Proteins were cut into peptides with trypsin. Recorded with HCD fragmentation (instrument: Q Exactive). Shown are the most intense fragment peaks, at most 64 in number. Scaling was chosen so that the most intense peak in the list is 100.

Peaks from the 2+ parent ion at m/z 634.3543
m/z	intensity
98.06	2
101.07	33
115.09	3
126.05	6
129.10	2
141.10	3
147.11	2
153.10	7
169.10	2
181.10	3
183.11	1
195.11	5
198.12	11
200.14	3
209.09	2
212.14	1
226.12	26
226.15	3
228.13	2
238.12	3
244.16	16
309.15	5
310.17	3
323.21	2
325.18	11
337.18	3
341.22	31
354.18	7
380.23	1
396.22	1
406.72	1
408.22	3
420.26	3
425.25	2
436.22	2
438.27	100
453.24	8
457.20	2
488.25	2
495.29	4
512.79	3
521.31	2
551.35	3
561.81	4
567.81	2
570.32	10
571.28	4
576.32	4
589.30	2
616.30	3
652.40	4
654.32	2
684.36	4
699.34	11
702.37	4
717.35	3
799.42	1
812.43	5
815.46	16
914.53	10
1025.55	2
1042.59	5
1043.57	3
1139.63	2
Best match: [+57.0215]-APQVYTIPPPK, probability 75%
Observed mass: 1266.694 Da
Assignments: 438.27 [y4]; 101.07 [a1]; 341.22 [y3]; 226.12 [b2]; 815.46 [y7]; 244.16 [y2]; 325.18 [internal PQV]; 198.12 [a2]; 699.34 [b6-H2O]; 914.53 [y8]; 570.32 [y10++]; 453.24 [b4]; 354.18 [b3]; 812.43 [b7-H2O]; 195.11 [internal PP]; 1042.59 [y9]; 561.81 [y10-NH3++]; 652.40 [y6]; 702.37 [internal PQVYTI]; 551.35 [y5]; 512.79 [y9-H2O++]; 717.35 [b6]; 226.15 [y2-H2O]; 420.26 [y4-H2O]; 616.30 [b5]; 200.14 [internal QV-CO]; 488.25 [internal PQVY]; 129.10 [y1-H2O]; 1139.63 [y10]; 589.30 [internal PQVYT]; 147.11 [y1]; 323.21 [y3-H2O]; 425.25 [a4]; 436.22 [b4-NH3]; 228.13 [internal QV]